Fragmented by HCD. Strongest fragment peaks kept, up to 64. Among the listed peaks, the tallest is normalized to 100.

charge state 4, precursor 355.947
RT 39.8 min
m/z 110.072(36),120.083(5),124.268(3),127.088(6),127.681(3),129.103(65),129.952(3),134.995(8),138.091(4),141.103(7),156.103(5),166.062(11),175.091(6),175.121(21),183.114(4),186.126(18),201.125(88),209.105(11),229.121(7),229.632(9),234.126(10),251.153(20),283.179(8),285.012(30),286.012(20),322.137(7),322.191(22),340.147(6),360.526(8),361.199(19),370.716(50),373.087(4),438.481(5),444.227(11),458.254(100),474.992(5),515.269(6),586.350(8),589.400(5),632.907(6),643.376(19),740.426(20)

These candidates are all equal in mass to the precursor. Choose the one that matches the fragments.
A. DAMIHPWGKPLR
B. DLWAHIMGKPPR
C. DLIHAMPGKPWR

Option C.

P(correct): 0.99
Marked peaks: imm H (110.072) | y(1)+ (175.121) | GK internal (186.126) | a(2)+ (201.125) | HA internal (209.105) | b(2)+ (229.121) | y(3)++ (229.632) | IH internal (251.153) | PGK internal (283.179) | y(5)++ (322.191) | HAM internal (340.147) | y(9)+++ (360.526) | y(2)+ (361.199) | y(6)++ (370.716) | y(3)+ (458.254) | y(4)+ (586.350) | y(5)+ (643.376) | y(6)+ (740.426)